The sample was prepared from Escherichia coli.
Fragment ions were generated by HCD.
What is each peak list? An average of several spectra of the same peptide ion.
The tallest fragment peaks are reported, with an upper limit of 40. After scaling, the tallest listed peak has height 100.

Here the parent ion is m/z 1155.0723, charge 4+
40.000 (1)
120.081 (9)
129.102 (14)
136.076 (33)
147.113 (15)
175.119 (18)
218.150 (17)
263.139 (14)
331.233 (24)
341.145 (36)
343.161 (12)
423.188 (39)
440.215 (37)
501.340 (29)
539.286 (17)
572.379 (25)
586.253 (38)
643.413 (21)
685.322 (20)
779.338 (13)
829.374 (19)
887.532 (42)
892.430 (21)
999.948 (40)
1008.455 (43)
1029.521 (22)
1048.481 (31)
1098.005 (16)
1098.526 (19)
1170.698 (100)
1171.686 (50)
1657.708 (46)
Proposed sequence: QPVDYVMN(+0.98)GHQYQLPDGAVVIAAITSC(+57.02)TN(+0.98)TSNPSVLMAAGLLAK
Confidence in the match: 30%
Alternative assignments: QPVDYVMN(+0.98)GHQYQLPDGAVVIAAITSC(+57.02)TNTSN(+0.98)PSVLMAAGLLAK (confidence 25%)
Identified fragments, assuming the first: y12+ = 1170.698, y12+ M+1 = 1171.686, y9+ = 887.532, b4-NH3+ = 423.188, b5-NH3+ = 586.253, b4+ = 440.215, internal PDGA = 341.145, immonium Y = 136.076, b19-H2O++ = 1048.481, y5+ = 501.340, y6+ = 572.379, y3+ = 331.233, y7+ = 643.413, b6-NH3+ = 685.322, b14-NH3++ = 829.374, internal PDGAVV = 539.286, y2+ = 218.150, b20-H2O++ = 1098.005, y1+ = 147.113, internal YV = 263.139, y1-H2O+ = 129.102, internal DGAV = 343.161